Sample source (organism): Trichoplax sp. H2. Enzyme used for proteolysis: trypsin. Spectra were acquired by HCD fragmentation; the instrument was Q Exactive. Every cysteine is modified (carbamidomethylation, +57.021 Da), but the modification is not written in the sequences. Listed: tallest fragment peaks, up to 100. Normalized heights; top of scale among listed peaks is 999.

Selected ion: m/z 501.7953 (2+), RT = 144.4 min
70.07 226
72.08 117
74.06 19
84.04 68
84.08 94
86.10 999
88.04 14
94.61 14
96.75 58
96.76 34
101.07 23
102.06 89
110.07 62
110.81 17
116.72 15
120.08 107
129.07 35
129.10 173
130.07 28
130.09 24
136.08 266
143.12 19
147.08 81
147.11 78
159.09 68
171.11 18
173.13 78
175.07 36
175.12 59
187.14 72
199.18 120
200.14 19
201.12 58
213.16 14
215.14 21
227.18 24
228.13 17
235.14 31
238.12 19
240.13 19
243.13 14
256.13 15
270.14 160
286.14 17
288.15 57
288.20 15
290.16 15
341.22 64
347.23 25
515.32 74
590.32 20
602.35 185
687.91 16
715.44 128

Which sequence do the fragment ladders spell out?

Precursor: m/z 501.7953; charge: 2+; neutral mass: 1001.576 Da.

y ions in order from the C-terminus, measured from water plus a proton (19.018):
y1 147.11: +128.09 = K
y3 347.23: +200.12 = tentatively L/I + S, or T + V, order unknown
y5 515.32: +168.09 = tentatively A + P, order unknown
y6 602.35: +87.03 = S
y7 715.44: +113.09 = L/I
From: last y ion; to: whole peptide (MH+); difference: 287.14 = tentatively M + R, or T + W, order unknown

With a proton (1.007) as the starting point, the b ladder from the N-terminus reads:
b2 175.07: +174.06 = maybe S + S
b3 288.15: +113.08 = L/I

Result: <174.06>LLS<168.09><200.12>K, incomplete where a mass is shown. Each L may be isoleucine.

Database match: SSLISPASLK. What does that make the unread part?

- SS: calculated 174.064, observed 174.06
- PA: calculated 168.090, observed 168.09
- SL: calculated 200.116, observed 200.12
The whole peptide comes to 1001.576 Da, against 1001.576 measured.

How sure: 99%
Explained peaks:
mz,ion
70.07,P immonium
84.08,K-NH3 immonium
86.10,L/I immonium
129.10,y1-H2O
130.09,y1-NH3
147.08,a2
147.11,y1
173.13,internal SL-CO
175.07,b2
199.18,internal LI-CO
201.12,internal SL
227.18,internal LI
270.14,b3-H2O
288.15,b3
347.23,y3
515.32,y5
602.35,y6
715.44,y7